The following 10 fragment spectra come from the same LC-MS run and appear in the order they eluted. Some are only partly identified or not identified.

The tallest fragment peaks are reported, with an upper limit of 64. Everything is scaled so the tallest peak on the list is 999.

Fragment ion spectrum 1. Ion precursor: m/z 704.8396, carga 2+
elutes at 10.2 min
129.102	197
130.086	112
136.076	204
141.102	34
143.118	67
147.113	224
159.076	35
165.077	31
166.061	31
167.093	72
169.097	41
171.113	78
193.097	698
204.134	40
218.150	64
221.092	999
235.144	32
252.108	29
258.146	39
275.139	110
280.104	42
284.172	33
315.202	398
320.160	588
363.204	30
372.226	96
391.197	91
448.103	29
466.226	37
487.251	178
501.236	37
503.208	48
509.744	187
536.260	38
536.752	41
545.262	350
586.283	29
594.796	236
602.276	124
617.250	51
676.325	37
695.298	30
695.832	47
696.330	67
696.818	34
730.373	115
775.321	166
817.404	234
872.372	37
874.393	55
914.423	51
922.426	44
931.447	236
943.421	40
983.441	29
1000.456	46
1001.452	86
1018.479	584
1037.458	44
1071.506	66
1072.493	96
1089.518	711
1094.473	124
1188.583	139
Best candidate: GYVASNSKDD[Carbamidomethyl]PAK
Match probability: 0.75
Labelled peaks: y1 +K 147.11; y2 +A 218.15; y3 +P 315.20; y4 +D[Carbamidomethyl] 487.25; y5 +D 602.28; y6 +K 730.37; y7 +S 817.40; y8 +N 931.45; y8^2+ 466.23; y9 +S 1018.48; y9^2+ 509.74; y10 +A 1089.52; y10^2+ 545.26; y11 +V 1188.58; y11^2+ 594.80; y12^2+ +Y 676.33; b2 +GY 221.09; b3 +V 320.16; b4 +A 391.20; b9 922.43; b10 +D[Carbamidomethyl] 1094.47; y1-H2O 129.10; y1-NH3 130.09; y8-NH3 914.42; y9-NH3 1001.45; y10-H2O 1071.51; y10-NH3 1072.49; y10-H2O^2+ 536.26; y10-NH3^2+ 536.75; y11-NH3^2+ 586.28; a2 193.10; a4 363.20; prec-H2O^2+ 695.83; prec-NH3^2+ 696.33; internal-PA-CO 141.10; internal-VA-CO 143.12; internal-AS 159.08; internal-PA 169.10; internal-VA 171.11; internal-VAS 258.15; internal-SKDD[Carbamidomethyl] 503.21; imm Y 136.08

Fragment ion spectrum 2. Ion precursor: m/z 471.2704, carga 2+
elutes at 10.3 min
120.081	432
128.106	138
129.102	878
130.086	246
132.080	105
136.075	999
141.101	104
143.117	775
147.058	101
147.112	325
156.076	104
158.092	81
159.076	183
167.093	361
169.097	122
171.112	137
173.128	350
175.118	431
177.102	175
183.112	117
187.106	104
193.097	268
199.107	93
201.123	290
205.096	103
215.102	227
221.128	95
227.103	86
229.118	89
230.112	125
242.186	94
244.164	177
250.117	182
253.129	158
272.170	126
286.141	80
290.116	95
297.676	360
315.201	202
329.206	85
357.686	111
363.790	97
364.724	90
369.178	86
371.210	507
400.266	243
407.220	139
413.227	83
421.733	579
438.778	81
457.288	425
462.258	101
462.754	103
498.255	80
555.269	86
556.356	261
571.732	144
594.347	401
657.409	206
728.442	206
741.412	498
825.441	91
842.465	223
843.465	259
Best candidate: VTFH[Carbamidomethyl]RPK
Match probability: 0.75
Labelled peaks: y1 +K 147.11; y2 +P 244.16; y3 +R 400.27; y4 +H[Carbamidomethyl] 594.35; y4^2+ 297.68; y5 +F 741.41; y5^2+ 371.21; y6 +T 842.47; y6^2+ 421.73; b2 +VT 201.12; y1-H2O 129.10; y1-NH3 130.09; y6-NH3 825.44; b2-H2O 183.11; a2 173.13; prec-H2O^2+ 462.26; prec-NH3^2+ 462.75; internal-FH[Carbamidomethyl]R 498.26; imm F 120.08

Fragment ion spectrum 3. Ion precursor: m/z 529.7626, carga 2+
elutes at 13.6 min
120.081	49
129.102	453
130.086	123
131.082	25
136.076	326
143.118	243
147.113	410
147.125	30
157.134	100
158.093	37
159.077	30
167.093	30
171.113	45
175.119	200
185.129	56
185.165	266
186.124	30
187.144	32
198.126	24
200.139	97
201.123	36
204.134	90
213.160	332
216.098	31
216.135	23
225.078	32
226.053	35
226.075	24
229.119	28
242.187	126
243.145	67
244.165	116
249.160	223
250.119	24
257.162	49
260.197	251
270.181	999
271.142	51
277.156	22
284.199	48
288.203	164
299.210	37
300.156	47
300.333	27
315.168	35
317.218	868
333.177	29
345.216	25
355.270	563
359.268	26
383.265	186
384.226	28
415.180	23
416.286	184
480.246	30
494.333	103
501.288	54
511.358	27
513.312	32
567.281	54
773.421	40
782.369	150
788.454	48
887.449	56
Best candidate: YISQSFE[Carbamidomethyl]K
Match probability: 0.75
Labelled peaks: y1 +K 147.11; y2 +E[Carbamidomethyl] 333.18; y3 +F 480.25; y4 +S 567.28; y6 +SQ 782.37; b2 +YI 277.16; y1-H2O 129.10; y1-NH3 130.09; y2-H2O 315.17; a2 249.16; imm F 120.08; imm Y 136.08

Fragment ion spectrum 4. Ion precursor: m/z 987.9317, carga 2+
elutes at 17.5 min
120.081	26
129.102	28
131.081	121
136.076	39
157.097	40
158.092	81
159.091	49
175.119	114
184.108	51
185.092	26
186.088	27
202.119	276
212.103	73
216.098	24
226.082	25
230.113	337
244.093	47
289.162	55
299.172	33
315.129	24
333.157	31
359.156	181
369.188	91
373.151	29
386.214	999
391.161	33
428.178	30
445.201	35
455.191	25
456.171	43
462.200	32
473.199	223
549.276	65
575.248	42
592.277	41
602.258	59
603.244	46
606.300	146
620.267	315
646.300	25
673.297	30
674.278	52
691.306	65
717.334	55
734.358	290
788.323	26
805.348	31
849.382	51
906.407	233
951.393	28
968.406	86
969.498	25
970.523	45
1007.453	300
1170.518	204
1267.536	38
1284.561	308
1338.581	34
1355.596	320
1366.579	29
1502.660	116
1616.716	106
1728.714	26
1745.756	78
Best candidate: unassigned

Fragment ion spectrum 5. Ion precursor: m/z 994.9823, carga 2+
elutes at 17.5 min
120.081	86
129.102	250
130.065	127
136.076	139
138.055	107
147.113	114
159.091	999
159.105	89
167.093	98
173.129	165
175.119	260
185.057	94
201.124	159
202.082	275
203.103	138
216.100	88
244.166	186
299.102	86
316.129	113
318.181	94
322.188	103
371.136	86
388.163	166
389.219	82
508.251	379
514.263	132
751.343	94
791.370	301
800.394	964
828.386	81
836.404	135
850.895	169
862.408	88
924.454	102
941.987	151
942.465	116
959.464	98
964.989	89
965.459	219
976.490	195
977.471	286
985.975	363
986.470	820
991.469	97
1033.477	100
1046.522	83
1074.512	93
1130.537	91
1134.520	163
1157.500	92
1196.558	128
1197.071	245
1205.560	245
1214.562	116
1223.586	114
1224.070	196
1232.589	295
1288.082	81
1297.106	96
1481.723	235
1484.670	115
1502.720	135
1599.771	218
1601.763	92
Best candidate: FGLAVGVHNEEGRDE[Carbamidomethyl]FR
Match probability: 0.90
Modified residues: carbamidomethylation on E15
Formula: C86H129N27O28
Labelled peaks: y1 +R 175.12; y2 +F 322.19; y3 +E[Carbamidomethyl] 508.25; y6 +GRD 836.40; y7 +E 965.46; y12^2+ 751.34; b3 +FGL 318.18; b4 +A 389.22; b14 1481.72; y12-NH3 1484.67; prec-H2O^2+ 985.98; prec-NH3^2+ 986.47; imm F 120.08

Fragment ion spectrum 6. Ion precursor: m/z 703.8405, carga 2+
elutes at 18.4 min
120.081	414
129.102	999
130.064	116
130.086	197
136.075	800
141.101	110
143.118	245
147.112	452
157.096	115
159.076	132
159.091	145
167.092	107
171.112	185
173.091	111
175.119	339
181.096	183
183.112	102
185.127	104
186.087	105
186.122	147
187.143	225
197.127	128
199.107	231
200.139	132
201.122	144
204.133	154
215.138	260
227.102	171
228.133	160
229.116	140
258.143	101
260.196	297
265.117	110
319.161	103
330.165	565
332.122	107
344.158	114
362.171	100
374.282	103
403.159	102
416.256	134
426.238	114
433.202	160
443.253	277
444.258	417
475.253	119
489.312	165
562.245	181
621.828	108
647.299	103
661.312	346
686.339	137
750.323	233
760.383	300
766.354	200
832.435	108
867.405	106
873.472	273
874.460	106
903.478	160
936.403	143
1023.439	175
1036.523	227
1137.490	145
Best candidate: GDPTYLVVEND[Carbamidomethyl]K
Match probability: 0.75
Labelled peaks: y1 +K 147.11; y2 +D[Carbamidomethyl] 319.16; y3 +N 433.20; y4 +E 562.25; y5 +V 661.31; y6 +V 760.38; y7 +L 873.47; y8 +Y 1036.52; b6 647.30; y1-H2O 129.10; y1-NH3 130.09; internal-PTY-H2O 344.16; internal-PTY 362.17; internal-PTYL 475.25; imm Y 136.08

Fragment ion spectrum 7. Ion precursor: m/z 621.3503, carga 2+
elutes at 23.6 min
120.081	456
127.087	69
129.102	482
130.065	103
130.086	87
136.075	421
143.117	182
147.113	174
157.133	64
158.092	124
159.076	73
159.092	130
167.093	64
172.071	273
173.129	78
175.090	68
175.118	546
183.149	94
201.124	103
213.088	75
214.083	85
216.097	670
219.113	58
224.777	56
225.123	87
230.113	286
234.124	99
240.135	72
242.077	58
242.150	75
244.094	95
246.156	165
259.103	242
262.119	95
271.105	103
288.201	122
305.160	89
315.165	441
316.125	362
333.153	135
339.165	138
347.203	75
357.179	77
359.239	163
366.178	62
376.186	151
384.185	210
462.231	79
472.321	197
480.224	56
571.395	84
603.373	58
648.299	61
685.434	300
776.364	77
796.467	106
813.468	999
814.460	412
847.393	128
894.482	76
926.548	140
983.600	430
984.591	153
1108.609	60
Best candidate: [Carbamidomethyl]-SNGIQNVLALR
Match probability: 0.65
Labelled peaks: y1 +R 175.12; y2 +L 288.20; y3 +A 359.24; y4 +L 472.32; y5 +V 571.40; y6 +N 685.43; y9 +GIQ 983.60; b2 +[Carbamidomethyl]-SN 259.10; b3 +G 316.13; y1-NH3 158.09; y7-NH3 796.47; b2-NH3 242.08

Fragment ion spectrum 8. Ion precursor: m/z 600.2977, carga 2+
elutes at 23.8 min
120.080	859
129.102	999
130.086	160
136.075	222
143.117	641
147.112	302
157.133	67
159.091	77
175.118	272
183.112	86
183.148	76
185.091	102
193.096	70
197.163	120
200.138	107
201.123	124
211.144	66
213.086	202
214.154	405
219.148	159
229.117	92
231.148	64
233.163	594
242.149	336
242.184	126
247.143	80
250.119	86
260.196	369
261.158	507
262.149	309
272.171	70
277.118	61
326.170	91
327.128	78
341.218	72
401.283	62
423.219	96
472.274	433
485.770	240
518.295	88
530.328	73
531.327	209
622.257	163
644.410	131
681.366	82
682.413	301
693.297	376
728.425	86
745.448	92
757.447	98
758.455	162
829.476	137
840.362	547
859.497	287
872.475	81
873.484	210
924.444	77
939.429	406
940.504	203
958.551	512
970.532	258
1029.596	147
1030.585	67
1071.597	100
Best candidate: FLVFAC[Propionamide]ADSR
Match probability: 0.70
Labelled peaks: y1 +R 175.12; y2 +S 262.15; y5 +C[Propionamide]AD 622.26; y6 +A 693.30; y7 +F 840.36; y8 +V 939.43; b2 +FL 261.16; a2 233.16; imm F 120.08

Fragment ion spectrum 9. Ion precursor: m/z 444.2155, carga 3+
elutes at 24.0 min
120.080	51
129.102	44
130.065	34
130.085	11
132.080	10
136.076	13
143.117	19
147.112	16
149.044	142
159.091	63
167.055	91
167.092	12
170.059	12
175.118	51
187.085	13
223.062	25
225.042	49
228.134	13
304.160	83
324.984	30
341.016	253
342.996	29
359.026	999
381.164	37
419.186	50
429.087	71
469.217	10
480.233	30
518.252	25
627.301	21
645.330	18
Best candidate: WH[Carbamidomethyl]VFWVDER
Match probability: 0.60
Could also be: [Carbamidomethyl]-WHVFWVDER, 0.10
These differ only in where the modification sits.
Labelled peaks for the first candidate: y1 +R 175.12; y2 +E 304.16; y3 +D 419.19; y4 +V 518.25; b2 +WH[Carbamidomethyl] 381.16; b3 +V 480.23; b4 +F 627.30; imm F 120.08; imm W 159.09

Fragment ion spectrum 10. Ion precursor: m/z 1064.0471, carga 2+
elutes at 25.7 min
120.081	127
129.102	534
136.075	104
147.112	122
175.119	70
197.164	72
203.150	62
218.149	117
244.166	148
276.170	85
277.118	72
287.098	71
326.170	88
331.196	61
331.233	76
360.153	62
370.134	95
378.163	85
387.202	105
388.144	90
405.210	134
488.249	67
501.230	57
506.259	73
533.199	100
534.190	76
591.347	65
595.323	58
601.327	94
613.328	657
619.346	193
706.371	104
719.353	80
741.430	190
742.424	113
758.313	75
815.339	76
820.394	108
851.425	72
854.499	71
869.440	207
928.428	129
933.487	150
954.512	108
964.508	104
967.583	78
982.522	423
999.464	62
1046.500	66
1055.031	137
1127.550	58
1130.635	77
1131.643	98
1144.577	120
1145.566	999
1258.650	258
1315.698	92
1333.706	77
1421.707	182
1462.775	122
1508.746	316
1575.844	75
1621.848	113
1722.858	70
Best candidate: KFETLSYLPDLTD[Carbamidomethyl]SELAK
Match probability: 0.40
Could also be: KFETLSYLPDLTDSE[Carbamidomethyl]LAK, 0.35
These differ only in where the modification sits.
Labelled peaks for the first candidate: y1 +K 147.11; y2 +A 218.15; y3 +L 331.23; y6 +D[Carbamidomethyl]SE 719.35; y7 +T 820.39; y8 +L 933.49; y10 +PD 1145.57; y11 +L 1258.65; y12 +Y 1421.71; y13 +S 1508.75; y14 +L 1621.85; y15 +T 1722.86; b2 +KF 276.17; b3 +E 405.21; b4 +T 506.26; b5 +L 619.35; b6 +S 706.37; b7 +Y 869.44; b8 +L 982.52; y1-H2O 129.10; y10-H2O 1127.55; b3-H2O 387.20; b4-H2O 488.25; b5-H2O 601.33; b7-H2O 851.43; b8-H2O 964.51; a5 591.35; prec-H2O^2+ 1055.03; internal-FE 277.12; internal-LPD 326.17; internal-FET-H2O 360.15; internal-FET 378.16; imm F 120.08; imm Y 136.08

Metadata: organism=Arabidopsis thaliana. Experimental condition: material: anthers; time: flower stage 12-15; extract: immunoprecipitate. Proteins were proteolysed with trypsin. Spectra were acquired by HCD fragmentation; the instrument was LTQ.